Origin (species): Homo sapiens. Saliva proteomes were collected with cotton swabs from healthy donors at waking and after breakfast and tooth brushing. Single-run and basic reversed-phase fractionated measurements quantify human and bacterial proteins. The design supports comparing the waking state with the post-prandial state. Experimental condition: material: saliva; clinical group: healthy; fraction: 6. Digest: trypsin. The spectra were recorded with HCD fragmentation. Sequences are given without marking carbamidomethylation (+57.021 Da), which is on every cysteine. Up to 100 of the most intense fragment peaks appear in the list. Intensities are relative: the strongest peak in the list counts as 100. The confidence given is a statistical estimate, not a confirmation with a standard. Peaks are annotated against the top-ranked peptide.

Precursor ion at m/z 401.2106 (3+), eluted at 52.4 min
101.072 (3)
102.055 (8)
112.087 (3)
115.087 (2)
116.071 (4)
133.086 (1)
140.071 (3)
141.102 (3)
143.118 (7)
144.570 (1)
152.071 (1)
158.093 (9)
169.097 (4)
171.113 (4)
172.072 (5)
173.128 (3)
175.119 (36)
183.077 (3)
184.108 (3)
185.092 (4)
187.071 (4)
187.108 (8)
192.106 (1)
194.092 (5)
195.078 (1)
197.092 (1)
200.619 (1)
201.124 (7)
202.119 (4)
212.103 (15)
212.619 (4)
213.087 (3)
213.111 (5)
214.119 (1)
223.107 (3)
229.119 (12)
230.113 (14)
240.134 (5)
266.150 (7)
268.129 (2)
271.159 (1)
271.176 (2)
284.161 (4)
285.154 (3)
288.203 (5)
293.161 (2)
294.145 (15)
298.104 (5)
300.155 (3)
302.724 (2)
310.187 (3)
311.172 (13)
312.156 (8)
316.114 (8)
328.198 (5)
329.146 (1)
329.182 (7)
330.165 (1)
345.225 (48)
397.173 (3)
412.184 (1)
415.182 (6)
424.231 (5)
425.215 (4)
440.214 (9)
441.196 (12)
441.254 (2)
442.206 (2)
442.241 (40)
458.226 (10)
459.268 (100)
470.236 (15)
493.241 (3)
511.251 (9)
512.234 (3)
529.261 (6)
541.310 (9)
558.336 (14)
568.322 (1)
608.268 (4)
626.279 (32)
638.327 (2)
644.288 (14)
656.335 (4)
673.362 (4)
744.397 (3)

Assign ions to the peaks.
a1	101.072
imm E	102.055
imm R-NH3	112.087
int GL-CO	143.118
y1-NH3	158.093
int GL	171.113
int NG	172.072
int TV-CO	173.128
y1	175.119
int AD	187.071
int TV	201.124
a2	202.119
b2-H2O	212.103
b2-NH3	213.087
int VN	214.119
int VE	229.119
b2	230.113
y5-NH3++	271.159
y2-NH3	271.176
int NGL	285.154
y2	288.203
int EAD-H2O	298.104
int VEA	300.155
b3-H2O	311.172
b3-NH3	312.156
int EAD	316.114
y3-NH3	328.198
int DVN	329.146
b3	329.182
int TVE	330.165
y3	345.225
int VEAD	415.182
b4-H2O	440.214
b4-NH3	441.196
y4-H2O	441.254
y4-NH3	442.241
b4	458.226
y4	459.268
b5-H2O	511.251
b5-NH3	512.234
b5	529.261
y5-NH3	541.310
y5	558.336
b6-H2O	626.279
b6	644.288
y6-NH3	656.335
y6	673.362
y7	744.397

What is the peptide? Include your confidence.
* QTVEADVNGLR - very high, 99%

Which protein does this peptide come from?
Keratin, type I cytoskeletal 16 (KRT16, P08779), residues 214 to 224.